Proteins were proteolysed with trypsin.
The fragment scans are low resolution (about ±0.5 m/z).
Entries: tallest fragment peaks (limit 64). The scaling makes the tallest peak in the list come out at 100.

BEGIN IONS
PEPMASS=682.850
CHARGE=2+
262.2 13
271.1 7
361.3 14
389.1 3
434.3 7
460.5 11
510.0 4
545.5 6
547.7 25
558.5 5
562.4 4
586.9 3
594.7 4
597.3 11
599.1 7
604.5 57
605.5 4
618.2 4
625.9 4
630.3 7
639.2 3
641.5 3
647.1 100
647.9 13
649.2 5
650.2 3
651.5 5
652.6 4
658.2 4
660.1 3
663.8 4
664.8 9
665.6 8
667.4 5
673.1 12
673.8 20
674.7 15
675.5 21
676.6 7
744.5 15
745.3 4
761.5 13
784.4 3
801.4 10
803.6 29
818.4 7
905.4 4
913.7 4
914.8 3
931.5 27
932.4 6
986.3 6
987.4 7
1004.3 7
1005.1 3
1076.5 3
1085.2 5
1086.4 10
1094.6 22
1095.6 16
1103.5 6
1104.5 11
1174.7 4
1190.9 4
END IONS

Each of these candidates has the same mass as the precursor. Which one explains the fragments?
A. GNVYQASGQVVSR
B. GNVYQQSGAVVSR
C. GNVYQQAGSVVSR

C, sequence GNVYQQAGSVVSR.

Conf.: 99%
Annotation:
| m/z | ion |
|---|---|
| 262.2 | y(2) |
| 361.3 | y(3) |
| 434.3 | b(4) |
| 460.5 | y(4) |
| 545.5 | b(5)-NH3 |
| 547.7 | y(5) or y(10)++ |
| 562.4 | b(5) |
| 604.5 | y(6) |
| 605.5 | y(6) M+1 |
| 673.8 | precursor-H2O++ |
| 675.5 | y(7) |
| 676.6 | y(7) M+1 |
| 744.5 | b(7)-NH3 |
| 761.5 | b(7) |
| 801.4 | b(8)-NH3 |
| 803.6 | y(8) |
| 818.4 | b(8) |
| 913.7 | y(9)-H2O |
| 931.5 | y(9) |
| 932.4 | y(9) M+1 |
| 987.4 | b(10)-NH3 |
| 1094.6 | y(10) |
| 1095.6 | y(10) M+1 |
| 1103.5 | b(11) |